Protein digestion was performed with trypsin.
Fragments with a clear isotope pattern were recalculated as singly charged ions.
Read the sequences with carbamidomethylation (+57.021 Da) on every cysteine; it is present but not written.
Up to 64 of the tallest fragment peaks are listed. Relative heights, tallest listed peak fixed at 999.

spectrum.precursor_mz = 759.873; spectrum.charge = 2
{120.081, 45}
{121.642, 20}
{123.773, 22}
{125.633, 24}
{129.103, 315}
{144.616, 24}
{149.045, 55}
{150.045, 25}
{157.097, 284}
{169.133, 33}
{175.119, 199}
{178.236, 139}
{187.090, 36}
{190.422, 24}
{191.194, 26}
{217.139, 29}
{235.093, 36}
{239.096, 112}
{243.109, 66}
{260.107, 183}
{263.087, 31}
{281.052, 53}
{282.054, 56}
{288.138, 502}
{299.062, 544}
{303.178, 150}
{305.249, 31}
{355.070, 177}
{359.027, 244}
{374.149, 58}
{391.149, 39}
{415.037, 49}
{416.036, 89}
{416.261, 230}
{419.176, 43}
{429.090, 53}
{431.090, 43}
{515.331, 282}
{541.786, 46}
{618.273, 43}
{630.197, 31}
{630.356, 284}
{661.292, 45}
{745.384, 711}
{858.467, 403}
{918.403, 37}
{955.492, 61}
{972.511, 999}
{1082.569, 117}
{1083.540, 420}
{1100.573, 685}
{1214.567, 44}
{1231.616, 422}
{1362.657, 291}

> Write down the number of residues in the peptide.
12 residues long.

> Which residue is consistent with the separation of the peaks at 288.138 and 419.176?
It works out to 131.038, which fits methionine (M) (residue mass 131.040).

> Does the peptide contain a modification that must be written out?
Yes, this peptide has carbamylation on the N-terminus.

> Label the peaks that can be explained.
972.511,y8
745.384,y6
1100.573,y9
288.138,b2
1231.616,y10
1083.540,y9-NH3
858.467,y7
129.103,a1
1362.657,y11
157.097,b1
630.356,y5
515.331,y4
416.261,y3
175.119,y1
260.107,internal-MQ
303.178,y2
1082.569,y9-H2O
243.109,internal-QN
955.492,y8-NH3
374.149,internal-MQN
541.786,y9-H2O++
419.176,b3
391.149,internal-MMQ
235.093,internal-MM-CO
263.087,internal-MM

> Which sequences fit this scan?
(carb)-IMMQNIDDVLQR
Confidence: 85%

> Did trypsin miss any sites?
None present.

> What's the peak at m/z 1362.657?
m/z: 1362.657 | Ion: y11 | Description: the last 11 residues (MMQNIDDVLQR), charge 1+

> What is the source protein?
SFRICE_008326 (LOC118262887, A0A2H1V148, Spodoptera frugiperda), residues 152 to 163; the same sequence is also encoded elsewhere (other genes: 1).